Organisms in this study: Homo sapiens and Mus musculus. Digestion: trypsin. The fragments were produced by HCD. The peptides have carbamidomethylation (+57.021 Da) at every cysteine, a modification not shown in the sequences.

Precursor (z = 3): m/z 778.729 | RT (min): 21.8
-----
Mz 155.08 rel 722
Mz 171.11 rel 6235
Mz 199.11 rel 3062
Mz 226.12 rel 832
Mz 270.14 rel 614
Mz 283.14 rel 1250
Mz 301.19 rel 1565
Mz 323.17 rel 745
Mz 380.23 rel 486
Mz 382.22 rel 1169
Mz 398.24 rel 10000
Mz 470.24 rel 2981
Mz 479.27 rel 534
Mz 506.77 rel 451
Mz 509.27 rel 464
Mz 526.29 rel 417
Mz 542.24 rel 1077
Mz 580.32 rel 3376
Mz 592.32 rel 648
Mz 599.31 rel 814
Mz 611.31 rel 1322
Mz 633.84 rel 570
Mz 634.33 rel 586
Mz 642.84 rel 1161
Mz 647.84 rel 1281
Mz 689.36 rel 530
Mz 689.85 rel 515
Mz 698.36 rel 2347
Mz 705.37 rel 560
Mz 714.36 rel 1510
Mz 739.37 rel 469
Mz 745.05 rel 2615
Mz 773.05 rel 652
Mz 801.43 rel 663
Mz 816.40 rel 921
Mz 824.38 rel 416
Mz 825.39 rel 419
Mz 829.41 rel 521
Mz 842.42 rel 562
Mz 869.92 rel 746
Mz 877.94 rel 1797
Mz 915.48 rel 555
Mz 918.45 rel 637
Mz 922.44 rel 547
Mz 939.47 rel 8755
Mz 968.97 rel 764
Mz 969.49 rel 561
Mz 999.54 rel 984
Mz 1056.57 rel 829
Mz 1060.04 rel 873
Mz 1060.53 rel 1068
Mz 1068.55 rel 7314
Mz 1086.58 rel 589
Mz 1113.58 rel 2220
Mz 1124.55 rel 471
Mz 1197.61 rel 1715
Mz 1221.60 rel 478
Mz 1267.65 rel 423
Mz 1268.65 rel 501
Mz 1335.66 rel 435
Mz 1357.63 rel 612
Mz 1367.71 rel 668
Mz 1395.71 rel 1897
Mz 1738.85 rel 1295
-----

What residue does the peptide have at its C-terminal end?
Lysine, K.

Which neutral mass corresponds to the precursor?
2333.165 Da, found by subtracting 1.00728 from the m/z and multiplying the difference by 3.

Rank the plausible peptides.
1) TPPQRPPPQGGPGQPQGMQPPGK (0.99)

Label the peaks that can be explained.
- 155.08: internal GP
- 171.11: a2
- 199.11: b2
- 226.12: internal PQ
- 283.14: internal PQG
- 301.19: y3
- 323.17: internal PPQ
- 380.23: y4-H2O
- 382.22: internal PQR
- 398.24: y4
- 470.24: y9²⁺
- 479.27: internal PPQR
- 509.27: y5-NH3
- 526.29: y5
- 542.24: internal PQGMQ
- 580.32: b5
- 611.31: y12²⁺
- 634.33: b13²⁺
- 689.36: b14-H2O²⁺
- 689.85: b14-NH3²⁺
- 698.36: b14²⁺
- 714.36: y7
- 745.05: y22³⁺
- 773.05: p-NH3³⁺
- 825.39: y8-NH3
- 829.41: y17²⁺
- 842.42: y8
- 877.94: y18²⁺
- 922.44: y9-NH3
- 939.47: y9
- 968.97: b19²⁺
- 999.54: b9
- 1056.57: b10
- 1060.04: y21-NH3²⁺
- 1068.55: y21²⁺
- 1113.58: b11
- 1124.55: y11
- 1221.60: y12
- 1267.65: b13
- 1268.65: b13 isotope
- 1335.66: y14
- 1367.71: a14
- 1395.71: b14